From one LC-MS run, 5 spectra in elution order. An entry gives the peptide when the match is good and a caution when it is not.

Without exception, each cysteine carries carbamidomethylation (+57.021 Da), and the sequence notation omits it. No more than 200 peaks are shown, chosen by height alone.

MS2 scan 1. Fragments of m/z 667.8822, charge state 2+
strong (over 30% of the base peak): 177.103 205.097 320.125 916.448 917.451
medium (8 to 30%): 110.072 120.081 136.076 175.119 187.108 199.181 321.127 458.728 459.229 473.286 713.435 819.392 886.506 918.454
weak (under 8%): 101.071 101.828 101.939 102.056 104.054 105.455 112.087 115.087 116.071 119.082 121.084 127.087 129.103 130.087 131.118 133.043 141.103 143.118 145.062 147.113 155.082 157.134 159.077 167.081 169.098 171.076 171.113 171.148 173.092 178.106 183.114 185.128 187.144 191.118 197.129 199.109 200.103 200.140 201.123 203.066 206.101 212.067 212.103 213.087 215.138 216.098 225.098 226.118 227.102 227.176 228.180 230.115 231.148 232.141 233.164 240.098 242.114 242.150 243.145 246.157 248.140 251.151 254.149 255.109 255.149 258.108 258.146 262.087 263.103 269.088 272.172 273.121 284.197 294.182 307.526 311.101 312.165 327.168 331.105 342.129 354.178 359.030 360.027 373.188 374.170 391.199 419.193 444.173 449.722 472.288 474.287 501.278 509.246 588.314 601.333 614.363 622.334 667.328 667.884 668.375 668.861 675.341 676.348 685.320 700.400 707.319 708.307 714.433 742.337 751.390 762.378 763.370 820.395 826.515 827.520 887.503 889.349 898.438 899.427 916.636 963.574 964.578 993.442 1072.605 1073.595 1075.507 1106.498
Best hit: NGTVHLVIATPGR [likely]
Ion assignments:
110.072 → immonium H
112.087 → immonium R-NH3
175.119 → y1
232.141 → y2
255.109 → b3-H2O
273.121 → b3
312.165 → y3-NH3
354.178 → b4-H2O
473.286 → y9-H2O²⁺
501.278 → y5
509.246 → b5
614.363 → y6
622.334 → b6
667.884 → precursor²⁺
713.435 → y7
714.433 → y7 13C
826.515 → y8
827.520 → y8 13C
963.574 → y9
964.578 → y9 13C

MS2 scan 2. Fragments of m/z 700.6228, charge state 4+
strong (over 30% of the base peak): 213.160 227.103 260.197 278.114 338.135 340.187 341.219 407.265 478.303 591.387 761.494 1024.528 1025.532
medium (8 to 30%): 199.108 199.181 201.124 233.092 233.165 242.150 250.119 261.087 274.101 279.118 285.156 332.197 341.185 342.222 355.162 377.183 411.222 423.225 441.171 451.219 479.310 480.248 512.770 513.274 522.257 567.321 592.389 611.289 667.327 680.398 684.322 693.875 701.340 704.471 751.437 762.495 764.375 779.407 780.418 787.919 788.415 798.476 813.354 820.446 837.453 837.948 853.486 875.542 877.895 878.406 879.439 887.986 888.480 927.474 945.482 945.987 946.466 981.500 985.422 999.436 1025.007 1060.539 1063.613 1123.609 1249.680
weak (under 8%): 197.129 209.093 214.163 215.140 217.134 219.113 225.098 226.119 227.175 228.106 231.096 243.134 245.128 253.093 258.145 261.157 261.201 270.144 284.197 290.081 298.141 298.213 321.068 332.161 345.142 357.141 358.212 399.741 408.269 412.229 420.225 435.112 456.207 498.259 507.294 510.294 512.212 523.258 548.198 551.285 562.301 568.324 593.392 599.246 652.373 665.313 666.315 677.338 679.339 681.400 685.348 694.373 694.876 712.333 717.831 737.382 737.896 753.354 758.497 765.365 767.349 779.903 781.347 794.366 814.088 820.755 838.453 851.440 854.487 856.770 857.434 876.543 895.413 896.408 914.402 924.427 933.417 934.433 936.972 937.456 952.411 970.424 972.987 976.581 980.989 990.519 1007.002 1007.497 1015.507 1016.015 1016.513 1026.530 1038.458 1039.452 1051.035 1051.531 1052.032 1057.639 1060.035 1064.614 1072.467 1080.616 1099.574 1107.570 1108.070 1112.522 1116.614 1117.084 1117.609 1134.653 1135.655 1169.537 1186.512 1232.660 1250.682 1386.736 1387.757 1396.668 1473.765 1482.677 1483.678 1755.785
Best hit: VIQPELASADTVTSHDASTNGLIAFIK with an M+1 precursor [confident]
Ion assignments:
199.108 → internal PE-CO
199.181 → internal LI-CO
201.124 → internal TV
209.093 → internal PE-H2O
213.160 → b2
214.163 → b2 13C
215.140 → internal EL-CO
219.113 → internal AF
225.098 → internal SH
226.119 → internal QP
227.103 → internal PE
227.175 → internal LI
228.106 → internal PE 13C
242.150 → internal IQ
243.134 → internal EL
253.093 → internal HD
260.197 → y2
261.201 → y2 13C
274.101 → internal SAD
284.197 → internal GLI
285.156 → internal NGL
298.213 → internal LIA
332.197 → internal IAF
340.187 → internal PEL
341.219 → b3
342.222 → b3 13C
345.142 → internal ASAD
355.162 → internal QPE
407.265 → y3
408.269 → y3 13C
411.222 → internal PELA
412.229 → internal PELA 13C
441.171 → internal TSHD
478.303 → y4
479.310 → y4 13C
498.259 → internal PELAS
591.387 → y5
592.389 → y5 13C
593.392 → y5 13C2
680.398 → b6
681.400 → b6 13C
693.875 → y13²⁺
694.373 → y13²⁺ 13C
694.876 → y13²⁺ 13C2
704.471 → y6
737.382 → y14²⁺
751.437 → b7
761.494 → y7
762.495 → y7 13C
779.407 → y15-NH3²⁺
779.903 → y15-NH3²⁺ 13C
787.919 → y15²⁺
788.415 → y15²⁺ 13C
837.453 → y16²⁺
837.948 → y16²⁺ 13C
838.453 → y16²⁺ 13C2
875.542 → y8
876.543 → y8 13C
936.972 → y18-NH3²⁺
945.482 → y18²⁺
945.987 → y18²⁺ 13C
976.581 → y9
1015.507 → y20-H2O²⁺
1016.015 → y20-H2O²⁺ 13C
1016.513 → y20-H2O²⁺ 13C2
1024.528 → b10
1025.532 → b10 13C
1026.530 → b10 13C2
1051.035 → y21-H2O²⁺
1051.531 → y21-H2O²⁺ 13C
1052.032 → y21-H2O²⁺ 13C2
1060.035 → y21²⁺
1060.539 → y21²⁺ 13C
1063.613 → y10
1064.614 → y10 13C
1107.570 → b11-H2O
1134.653 → y11
1135.655 → y11 13C
1232.660 → y12-NH3
1249.680 → y12
1250.682 → y12 13C
1386.736 → y13
1473.765 → y14

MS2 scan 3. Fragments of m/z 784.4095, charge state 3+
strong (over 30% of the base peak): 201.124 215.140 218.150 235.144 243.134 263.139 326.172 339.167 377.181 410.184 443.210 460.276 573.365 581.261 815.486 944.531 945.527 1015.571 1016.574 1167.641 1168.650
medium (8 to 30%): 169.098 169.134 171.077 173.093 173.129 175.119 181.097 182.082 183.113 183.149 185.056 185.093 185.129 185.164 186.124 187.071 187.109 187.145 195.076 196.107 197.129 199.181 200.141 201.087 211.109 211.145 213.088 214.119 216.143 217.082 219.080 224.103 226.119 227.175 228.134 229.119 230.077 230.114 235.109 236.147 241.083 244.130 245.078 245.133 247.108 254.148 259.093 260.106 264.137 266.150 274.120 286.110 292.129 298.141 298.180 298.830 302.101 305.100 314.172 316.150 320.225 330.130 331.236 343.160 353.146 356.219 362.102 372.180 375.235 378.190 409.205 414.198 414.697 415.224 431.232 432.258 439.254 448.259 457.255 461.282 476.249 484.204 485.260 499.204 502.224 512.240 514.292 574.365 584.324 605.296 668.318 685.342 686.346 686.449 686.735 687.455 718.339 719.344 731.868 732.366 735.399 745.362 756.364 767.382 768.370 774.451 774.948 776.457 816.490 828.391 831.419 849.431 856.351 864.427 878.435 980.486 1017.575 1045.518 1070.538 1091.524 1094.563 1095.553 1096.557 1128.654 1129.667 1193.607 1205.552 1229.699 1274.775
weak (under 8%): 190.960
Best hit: YVNVEGTTQETLAEEIIEIAK with an M+1 precursor [confident]
Ion assignments:
200.141 → y2-H2O
201.124 → y2-NH3
218.150 → y2
235.144 → a2
236.147 → a2 13C
263.139 → b2
314.172 → internal LAE
330.130 → internal AEE
331.236 → y3
343.160 → internal NVE
356.219 → internal EII
372.180 → internal EEI
377.181 → b3
448.259 → a4
460.276 → y4
461.282 → y4 13C
476.249 → b4
485.260 → internal EEII
573.365 → y5
574.365 → y5 13C
605.296 → b5
686.449 → y6
687.455 → y6 13C
735.399 → y13-NH3²⁺
745.362 → b7-H2O
815.486 → y7
816.490 → y7 13C
864.427 → b8
944.531 → y8
945.527 → y8 13C
1015.571 → y9
1016.574 → y9 13C
1017.575 → y9 13C2
1128.654 → y10
1129.667 → y10 13C
1205.552 → b11-NH3
1229.699 → y11

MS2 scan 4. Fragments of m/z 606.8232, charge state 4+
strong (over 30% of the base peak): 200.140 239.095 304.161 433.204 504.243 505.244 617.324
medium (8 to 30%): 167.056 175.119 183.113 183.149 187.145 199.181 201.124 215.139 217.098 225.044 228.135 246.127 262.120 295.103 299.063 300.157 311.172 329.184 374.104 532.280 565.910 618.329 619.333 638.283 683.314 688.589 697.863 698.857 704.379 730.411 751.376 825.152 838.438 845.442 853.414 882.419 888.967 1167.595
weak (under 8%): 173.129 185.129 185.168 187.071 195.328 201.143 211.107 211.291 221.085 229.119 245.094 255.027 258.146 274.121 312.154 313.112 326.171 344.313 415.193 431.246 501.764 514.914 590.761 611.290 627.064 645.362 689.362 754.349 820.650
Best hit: NLTLAQTEAHIMALADILAEER with an M+1 precursor [probable]
Ion assignments:
175.119 → y1
185.129 → internal LA
187.071 → internal AD
187.145 → internal LT-CO
200.140 → a2
201.124 → internal DI-CO
201.143 → a2 13C
211.107 → b2-NH3
215.139 → internal LT
228.135 → b2
229.119 → internal DI
300.157 → y5-H2O²⁺
304.161 → y2
311.172 → b3-H2O
312.154 → b3-NH3
329.184 → b3
415.193 → y3-H2O
433.204 → y3
504.243 → y4
505.244 → y4 13C
617.324 → y5
618.329 → y5 13C
619.333 → y5 13C2
697.863 → b13²⁺
730.411 → y6
838.438 → b16-H2O²⁺
845.442 → y7

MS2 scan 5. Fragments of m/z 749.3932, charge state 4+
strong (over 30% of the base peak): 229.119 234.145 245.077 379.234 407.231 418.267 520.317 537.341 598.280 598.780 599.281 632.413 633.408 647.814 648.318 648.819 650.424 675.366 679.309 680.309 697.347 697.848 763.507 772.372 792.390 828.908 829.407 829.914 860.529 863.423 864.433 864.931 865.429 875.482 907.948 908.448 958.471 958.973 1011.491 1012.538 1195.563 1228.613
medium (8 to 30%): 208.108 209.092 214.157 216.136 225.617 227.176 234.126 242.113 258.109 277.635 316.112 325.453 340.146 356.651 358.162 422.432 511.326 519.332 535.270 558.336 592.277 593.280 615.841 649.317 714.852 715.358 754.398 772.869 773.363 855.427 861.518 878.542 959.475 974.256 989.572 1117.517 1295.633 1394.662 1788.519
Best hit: QPVVLLLDEATSALDAESEHTVQEAISK with an M+1 precursor [confident]
Ion assignments:
208.108 → b2-H2O
209.092 → b2-NH3
216.136 → y2-H2O
227.176 → internal LL
229.119 → internal LD
234.145 → y2
245.077 → internal DE
258.109 → internal QE
316.112 → internal DEA
358.162 → internal LDE
407.231 → b4-NH3
418.267 → y4
519.332 → b5-H2O
520.317 → b5-NH3
537.341 → b5
632.413 → b6-H2O
650.424 → b6
675.366 → y6
714.852 → y13²⁺
715.358 → y13²⁺ 13C
763.507 → b7
772.372 → y14²⁺
772.869 → y14²⁺ 13C
828.908 → y15²⁺
829.407 → y15²⁺ 13C
829.914 → y15²⁺ 13C2
855.427 → y16-H2O²⁺
860.529 → b8-H2O
861.518 → b8-NH3
864.433 → y16²⁺
864.931 → y16²⁺ 13C
865.429 → y16²⁺ 13C2
875.482 → y8
878.542 → b8
907.948 → y17²⁺
908.448 → y17²⁺ 13C
958.471 → y18²⁺
958.973 → y18²⁺ 13C
959.475 → y18²⁺ 13C2
989.572 → b9-H2O
1012.538 → y9
1228.613 → y11

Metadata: Proteins were proteolysed with trypsin. Fragmentation type: HCD.